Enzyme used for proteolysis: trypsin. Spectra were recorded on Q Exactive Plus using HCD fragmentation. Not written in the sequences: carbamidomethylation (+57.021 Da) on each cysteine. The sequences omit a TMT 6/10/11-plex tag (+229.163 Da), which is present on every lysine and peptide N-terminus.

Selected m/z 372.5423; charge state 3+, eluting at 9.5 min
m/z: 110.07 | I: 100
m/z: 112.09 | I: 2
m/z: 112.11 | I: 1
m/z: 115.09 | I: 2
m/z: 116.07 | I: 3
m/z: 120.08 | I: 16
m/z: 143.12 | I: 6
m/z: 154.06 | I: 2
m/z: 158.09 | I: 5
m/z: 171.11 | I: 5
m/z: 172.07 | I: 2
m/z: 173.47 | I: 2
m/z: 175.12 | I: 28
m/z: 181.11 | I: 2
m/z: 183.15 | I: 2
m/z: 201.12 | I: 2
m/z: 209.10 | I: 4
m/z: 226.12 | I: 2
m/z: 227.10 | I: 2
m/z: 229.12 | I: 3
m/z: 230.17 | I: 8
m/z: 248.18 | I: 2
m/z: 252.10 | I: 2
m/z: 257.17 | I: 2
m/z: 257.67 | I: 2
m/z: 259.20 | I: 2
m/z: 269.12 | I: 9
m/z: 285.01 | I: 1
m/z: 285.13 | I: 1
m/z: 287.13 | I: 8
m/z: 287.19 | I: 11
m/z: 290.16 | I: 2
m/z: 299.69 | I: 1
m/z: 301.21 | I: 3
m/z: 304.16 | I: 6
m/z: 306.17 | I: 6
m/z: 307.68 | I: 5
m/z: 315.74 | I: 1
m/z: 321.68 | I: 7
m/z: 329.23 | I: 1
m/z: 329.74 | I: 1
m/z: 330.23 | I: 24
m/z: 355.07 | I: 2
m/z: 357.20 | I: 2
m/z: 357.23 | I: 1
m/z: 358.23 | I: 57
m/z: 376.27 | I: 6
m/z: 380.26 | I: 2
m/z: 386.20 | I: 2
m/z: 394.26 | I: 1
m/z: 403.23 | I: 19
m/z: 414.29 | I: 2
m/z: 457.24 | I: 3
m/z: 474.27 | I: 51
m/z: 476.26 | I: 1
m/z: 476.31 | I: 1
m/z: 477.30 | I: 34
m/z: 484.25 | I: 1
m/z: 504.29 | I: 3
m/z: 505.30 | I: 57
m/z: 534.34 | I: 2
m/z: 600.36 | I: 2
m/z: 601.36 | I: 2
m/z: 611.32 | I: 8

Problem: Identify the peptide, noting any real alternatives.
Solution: GAFHAVER
ID confidence: very high, 99%

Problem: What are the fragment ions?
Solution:
Imm-H 110.07
Imm-R-NH3 112.09
Imm-F 120.08
internal AV-CO 143.12
y1-NH3 158.09
internal AV 171.11
y1 175.12
internal HA-CO 181.11
internal VE-CO 201.12
internal HA 209.10
internal VE 229.12
tag ion 230.17
a1 259.20
internal FH 285.13
y2-NH3 287.13
b1 287.19
y2 304.16
y5++ 306.17
b4++ 321.68
a2 330.23
b5++ 357.20
b2 358.23
y3-NH3 386.20
y3 403.23
y4-NH3 457.24
y4 474.27
a3 477.30
b3 505.30
y5 611.32